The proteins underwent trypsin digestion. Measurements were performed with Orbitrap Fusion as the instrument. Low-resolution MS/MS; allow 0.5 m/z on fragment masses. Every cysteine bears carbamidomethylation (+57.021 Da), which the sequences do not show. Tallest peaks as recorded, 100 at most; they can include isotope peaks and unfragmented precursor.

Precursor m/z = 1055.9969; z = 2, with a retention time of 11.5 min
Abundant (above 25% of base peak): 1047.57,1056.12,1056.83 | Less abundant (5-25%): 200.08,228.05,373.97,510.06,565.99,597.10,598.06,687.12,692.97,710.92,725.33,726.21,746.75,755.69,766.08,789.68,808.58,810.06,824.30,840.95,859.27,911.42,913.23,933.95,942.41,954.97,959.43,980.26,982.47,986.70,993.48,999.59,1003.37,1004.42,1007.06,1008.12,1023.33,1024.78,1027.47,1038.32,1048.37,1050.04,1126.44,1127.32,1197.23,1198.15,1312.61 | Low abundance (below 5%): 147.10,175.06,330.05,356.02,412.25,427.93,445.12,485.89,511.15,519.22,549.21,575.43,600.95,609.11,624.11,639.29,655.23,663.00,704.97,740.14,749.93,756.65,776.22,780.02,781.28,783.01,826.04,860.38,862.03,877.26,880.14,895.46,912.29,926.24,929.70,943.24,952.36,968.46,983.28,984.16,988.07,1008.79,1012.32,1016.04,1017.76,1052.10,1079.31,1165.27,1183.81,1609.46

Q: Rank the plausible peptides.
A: {"NISGNDAGANAGSASVQSPTHR": "near certain"}

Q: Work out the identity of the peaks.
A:
mz,ion
175.06,y1+
200.08,a2+
228.05,b2+
510.06,y4+
511.15,y4+ iso1
597.10,y5+
655.23,b7-NH3+
725.33,y6+
824.30,y7+
911.42,y8+
912.29,y8+ iso1
942.41,y20++
982.47,y9+
983.28,y9+ iso1
1126.44,y11+
1127.32,y11+ iso1

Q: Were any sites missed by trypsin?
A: None.

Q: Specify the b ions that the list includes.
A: b2.